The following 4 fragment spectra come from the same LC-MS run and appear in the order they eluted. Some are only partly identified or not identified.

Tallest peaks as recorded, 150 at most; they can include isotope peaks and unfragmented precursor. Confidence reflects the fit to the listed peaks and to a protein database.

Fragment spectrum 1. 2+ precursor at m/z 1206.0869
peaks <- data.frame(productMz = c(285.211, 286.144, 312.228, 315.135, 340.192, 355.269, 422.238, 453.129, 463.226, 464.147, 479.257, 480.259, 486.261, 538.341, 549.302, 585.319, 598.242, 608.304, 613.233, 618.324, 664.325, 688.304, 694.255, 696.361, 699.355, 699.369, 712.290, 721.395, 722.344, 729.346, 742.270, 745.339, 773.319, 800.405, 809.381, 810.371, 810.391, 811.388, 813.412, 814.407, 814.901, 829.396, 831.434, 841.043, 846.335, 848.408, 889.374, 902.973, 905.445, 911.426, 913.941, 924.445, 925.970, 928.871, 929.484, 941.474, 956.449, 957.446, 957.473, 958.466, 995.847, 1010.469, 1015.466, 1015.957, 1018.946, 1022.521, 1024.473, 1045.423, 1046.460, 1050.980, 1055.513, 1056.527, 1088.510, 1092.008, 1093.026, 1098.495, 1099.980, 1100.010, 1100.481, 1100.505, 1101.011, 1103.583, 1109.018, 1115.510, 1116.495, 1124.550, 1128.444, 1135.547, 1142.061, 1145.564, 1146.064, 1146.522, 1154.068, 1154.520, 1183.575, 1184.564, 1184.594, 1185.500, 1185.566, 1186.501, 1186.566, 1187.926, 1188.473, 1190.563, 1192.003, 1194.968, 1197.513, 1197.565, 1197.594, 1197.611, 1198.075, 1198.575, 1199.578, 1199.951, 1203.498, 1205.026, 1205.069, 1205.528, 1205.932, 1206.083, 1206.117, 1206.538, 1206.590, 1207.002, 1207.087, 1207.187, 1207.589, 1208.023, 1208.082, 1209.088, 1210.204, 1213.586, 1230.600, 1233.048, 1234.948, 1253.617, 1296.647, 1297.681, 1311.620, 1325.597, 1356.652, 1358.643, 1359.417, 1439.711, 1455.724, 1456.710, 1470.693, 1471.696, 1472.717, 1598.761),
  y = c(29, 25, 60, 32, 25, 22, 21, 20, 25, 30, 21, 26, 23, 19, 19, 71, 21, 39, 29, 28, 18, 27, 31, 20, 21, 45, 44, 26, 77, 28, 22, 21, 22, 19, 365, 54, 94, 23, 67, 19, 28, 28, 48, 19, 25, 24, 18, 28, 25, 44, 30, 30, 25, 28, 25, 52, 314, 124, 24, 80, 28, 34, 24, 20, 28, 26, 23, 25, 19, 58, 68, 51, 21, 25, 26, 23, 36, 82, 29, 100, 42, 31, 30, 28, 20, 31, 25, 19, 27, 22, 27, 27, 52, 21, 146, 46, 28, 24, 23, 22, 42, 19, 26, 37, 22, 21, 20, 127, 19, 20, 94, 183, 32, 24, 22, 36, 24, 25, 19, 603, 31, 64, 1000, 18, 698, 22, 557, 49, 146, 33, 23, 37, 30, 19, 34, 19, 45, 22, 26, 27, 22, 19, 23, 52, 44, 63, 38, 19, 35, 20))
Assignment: IVVADSNNQC[+71.0371]IQVFSNEGQFK [0.99]
Organism: Homo sapiens; Measured neutral mass: 2410.159 Da; Order not shown by the fragments: I1-V2, A4-S6, Q19-K21
Peak labels: b3 = 312.228, y3 = 422.238, y4 = 479.257, b6 = 585.319, y5 = 608.304, b7 = 699.369, y6 = 722.344, y7 = 809.381, y7 iso1 = 810.391, y7 iso2 = 811.388, b8 = 813.412, y14-NH3++ = 848.408, y15++ = 913.941, b9-NH3 = 924.445, b9 = 941.474, y8 = 956.449, y8 iso1 = 957.446, y9 = 1055.513, b10-NH3 = 1098.495, y19++ = 1100.010, y19++ iso1 = 1100.505, y19++ iso2 = 1101.011, b10 = 1115.510, y10 = 1183.575, p-NH3++ = 1197.565, p-NH3++ iso1 = 1198.075, p-NH3++ iso2 = 1198.575, p++ = 1206.083, p++ iso1 = 1206.590, p++ iso2 = 1207.087, p++ iso3 = 1207.589, y11 = 1296.647, b12 = 1356.652, b13 = 1455.724, y12 = 1470.693, y12 iso1 = 1471.696, y13 = 1598.761

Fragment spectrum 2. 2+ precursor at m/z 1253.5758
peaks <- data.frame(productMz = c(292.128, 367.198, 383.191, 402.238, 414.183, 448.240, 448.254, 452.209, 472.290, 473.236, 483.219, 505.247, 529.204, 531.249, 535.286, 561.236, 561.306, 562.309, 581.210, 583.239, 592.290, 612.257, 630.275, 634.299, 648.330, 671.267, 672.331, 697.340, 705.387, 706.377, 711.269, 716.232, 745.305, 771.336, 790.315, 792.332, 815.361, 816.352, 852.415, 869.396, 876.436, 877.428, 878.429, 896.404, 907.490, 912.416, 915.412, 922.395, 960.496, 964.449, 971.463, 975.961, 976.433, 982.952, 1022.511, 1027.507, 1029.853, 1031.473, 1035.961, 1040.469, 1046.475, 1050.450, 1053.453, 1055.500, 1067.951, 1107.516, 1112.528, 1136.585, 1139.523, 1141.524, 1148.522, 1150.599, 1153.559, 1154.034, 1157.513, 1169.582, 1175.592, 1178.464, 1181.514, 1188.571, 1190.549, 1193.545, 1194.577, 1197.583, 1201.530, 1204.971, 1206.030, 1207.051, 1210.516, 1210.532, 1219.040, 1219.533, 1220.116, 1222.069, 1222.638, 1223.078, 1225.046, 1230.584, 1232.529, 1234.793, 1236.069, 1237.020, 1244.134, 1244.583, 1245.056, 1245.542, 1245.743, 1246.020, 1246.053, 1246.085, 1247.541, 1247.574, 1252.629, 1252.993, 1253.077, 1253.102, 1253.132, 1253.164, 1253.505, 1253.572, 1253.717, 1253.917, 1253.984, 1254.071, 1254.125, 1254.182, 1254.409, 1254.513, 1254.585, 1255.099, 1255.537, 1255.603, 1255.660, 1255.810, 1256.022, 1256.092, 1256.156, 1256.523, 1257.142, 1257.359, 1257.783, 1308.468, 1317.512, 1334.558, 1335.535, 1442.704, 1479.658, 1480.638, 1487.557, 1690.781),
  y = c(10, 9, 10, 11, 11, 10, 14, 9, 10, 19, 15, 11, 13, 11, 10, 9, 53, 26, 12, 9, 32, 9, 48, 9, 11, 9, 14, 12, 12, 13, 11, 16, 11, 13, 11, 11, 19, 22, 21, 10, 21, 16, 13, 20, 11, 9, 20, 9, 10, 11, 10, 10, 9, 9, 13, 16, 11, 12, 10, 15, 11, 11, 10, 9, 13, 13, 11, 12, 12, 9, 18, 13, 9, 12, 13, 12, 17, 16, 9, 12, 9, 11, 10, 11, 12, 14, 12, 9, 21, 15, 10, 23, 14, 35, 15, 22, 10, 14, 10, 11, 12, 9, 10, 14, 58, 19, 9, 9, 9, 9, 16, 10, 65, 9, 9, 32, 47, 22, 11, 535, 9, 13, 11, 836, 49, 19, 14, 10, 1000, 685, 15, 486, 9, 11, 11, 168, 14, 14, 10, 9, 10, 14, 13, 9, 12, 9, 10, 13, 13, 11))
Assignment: YAYFNGC[+71.0371]SSPTAPLSPMSPPGYK [0.60]
Measured neutral mass: 2505.137 Da
Peak labels: y3 = 367.198, y5 = 561.306, y5 iso1 = 562.309, y6 = 648.330, y8 = 876.436, y20-NH3++ = 1046.475, p-H2O++ = 1244.583, p-NH3++ = 1245.056, p++ = 1253.572

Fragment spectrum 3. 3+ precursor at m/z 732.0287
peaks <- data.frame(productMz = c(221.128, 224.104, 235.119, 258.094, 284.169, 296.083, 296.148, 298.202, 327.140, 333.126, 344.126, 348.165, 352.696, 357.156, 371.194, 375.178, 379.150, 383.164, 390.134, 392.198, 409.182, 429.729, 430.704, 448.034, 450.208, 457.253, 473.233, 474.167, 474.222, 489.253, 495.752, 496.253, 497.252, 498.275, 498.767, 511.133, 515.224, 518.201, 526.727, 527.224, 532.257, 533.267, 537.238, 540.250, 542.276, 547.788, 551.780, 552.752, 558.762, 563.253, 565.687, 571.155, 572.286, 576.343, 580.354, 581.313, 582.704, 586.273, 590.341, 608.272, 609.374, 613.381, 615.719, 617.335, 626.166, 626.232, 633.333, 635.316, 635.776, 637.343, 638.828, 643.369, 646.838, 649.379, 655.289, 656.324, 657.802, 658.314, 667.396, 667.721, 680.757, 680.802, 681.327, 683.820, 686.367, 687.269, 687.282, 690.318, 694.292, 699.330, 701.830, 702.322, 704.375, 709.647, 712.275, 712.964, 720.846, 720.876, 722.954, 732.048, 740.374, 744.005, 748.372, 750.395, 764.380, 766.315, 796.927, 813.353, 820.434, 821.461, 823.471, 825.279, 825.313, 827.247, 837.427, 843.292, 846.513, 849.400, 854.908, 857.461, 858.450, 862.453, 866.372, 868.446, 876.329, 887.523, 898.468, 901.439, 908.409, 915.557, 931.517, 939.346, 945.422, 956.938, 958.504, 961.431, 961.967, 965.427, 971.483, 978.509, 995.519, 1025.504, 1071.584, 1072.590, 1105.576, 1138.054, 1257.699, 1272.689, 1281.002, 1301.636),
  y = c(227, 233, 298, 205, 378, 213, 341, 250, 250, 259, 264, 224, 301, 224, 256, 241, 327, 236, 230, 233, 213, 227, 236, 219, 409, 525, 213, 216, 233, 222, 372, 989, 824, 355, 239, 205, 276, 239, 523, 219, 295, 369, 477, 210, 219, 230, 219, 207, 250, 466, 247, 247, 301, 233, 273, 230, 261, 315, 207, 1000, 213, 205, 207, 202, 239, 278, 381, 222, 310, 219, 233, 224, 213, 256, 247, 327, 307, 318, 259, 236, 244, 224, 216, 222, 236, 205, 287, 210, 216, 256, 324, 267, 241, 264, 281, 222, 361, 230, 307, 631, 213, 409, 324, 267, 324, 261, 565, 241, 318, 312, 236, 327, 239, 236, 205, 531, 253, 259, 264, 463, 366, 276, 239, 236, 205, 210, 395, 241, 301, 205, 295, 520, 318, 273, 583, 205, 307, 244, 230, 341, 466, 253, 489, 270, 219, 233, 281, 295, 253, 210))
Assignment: FGC[+71.0371]TVDMNIALTTFIPHDK [0.90]
Organism: Homo sapiens; Measured neutral mass: 2193.064 Da; Order not shown by the fragments: F1-C3, T4-D6, N8-A10, T13-I15, P16-K19
Peak labels: b3 = 379.150, y4 = 496.253, b6 = 694.292, b7 = 825.313, y7 = 857.461, y8 = 958.504, y9 = 1071.584, y9 iso1 = 1072.590

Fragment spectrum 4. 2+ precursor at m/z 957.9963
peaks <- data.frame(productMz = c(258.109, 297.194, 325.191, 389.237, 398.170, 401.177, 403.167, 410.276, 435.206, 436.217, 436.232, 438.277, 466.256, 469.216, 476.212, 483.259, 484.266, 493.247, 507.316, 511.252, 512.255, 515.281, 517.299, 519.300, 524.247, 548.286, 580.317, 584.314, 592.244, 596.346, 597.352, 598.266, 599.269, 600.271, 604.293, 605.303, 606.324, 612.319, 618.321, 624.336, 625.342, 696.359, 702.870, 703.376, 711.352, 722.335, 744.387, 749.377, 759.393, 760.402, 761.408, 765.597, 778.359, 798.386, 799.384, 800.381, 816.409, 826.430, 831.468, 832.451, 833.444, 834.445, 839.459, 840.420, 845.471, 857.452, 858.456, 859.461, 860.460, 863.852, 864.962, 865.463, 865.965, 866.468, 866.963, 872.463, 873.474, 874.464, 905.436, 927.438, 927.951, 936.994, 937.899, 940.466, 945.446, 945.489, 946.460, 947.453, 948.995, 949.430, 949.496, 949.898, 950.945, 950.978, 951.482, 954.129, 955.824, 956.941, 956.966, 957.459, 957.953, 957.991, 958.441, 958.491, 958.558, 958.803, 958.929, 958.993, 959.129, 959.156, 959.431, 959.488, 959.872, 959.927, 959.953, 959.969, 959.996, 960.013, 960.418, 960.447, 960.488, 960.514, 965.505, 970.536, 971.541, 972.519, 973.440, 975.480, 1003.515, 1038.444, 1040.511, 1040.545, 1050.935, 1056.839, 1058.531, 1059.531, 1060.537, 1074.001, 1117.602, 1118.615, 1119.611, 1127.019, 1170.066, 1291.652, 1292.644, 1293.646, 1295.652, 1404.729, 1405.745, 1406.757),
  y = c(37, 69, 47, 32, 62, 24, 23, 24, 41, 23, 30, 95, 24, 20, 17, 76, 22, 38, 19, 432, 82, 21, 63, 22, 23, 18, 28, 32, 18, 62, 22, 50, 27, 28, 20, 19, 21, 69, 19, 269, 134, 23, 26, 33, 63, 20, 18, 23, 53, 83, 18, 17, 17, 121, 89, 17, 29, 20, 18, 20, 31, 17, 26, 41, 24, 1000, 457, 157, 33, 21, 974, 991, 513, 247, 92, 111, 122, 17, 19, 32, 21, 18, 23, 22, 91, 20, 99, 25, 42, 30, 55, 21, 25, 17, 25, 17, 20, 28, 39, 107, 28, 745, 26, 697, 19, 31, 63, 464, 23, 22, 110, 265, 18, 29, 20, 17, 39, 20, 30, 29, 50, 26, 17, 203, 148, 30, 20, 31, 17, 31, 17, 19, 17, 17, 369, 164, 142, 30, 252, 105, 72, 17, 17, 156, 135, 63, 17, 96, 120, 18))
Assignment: GEPGGILC[+71.0371]FLPGWQEIK [0.99]
Organism: Homo sapiens; Measured neutral mass: 1913.978 Da; Order not shown by the fragments: G1-E2, P3-G5, E15-K17
Peak labels: int QE = 258.109, y3 = 389.237, b5 = 398.170, int LC[+71.0371]F = 435.206, int PGWQ = 469.216, a6 = 483.259, a6 iso1 = 484.266, b6-H2O = 493.247, b6 = 511.252, b6 iso1 = 512.255, y4 = 517.299, int PGWQE = 598.266, int PGWQE iso1 = 599.269, b7-H2O = 606.324, int PGGILC[+71.0371] = 612.319, b7 = 624.336, b7 iso1 = 625.342, y11++ = 702.870, y5 = 703.376, y6 = 760.402, y6 iso1 = 761.408, b8 = 798.386, b8 iso1 = 799.384, b8 iso2 = 800.381, y7-NH3 = 840.420, y7 = 857.452, y7 iso1 = 858.456, y7 iso2 = 859.461, y7 iso3 = 860.460, y15++ = 864.962, y15++ iso1 = 865.463, y15++ iso2 = 865.965, y15++ iso3 = 866.468, b9-H2O = 927.438, b9 = 945.446, p-H2O++ = 948.995, p-H2O++ iso1 = 949.496, p++ = 957.991, p++ iso1 = 958.491, y8 = 970.536, y8 iso1 = 971.541, b10-H2O = 1040.511, b10 = 1058.531, b10 iso1 = 1059.531, b10 iso2 = 1060.537, y9 = 1117.602, y9 iso1 = 1118.615, y9 iso2 = 1119.611, y10 = 1291.652, y10 iso1 = 1292.644, y10 iso2 = 1293.646, y11 = 1404.729

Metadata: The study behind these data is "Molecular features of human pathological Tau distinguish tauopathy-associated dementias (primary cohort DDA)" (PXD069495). Sampled organism(s): Homo sapiens. Recorded for this sample: material: cerebral cortex; clinical group: chronic traumatic encephalopathy; extract: sarkosyl-insoluble fraction. Proteins were subjected to digestion with trypsin. Note that the instrument was timsTOF Pro.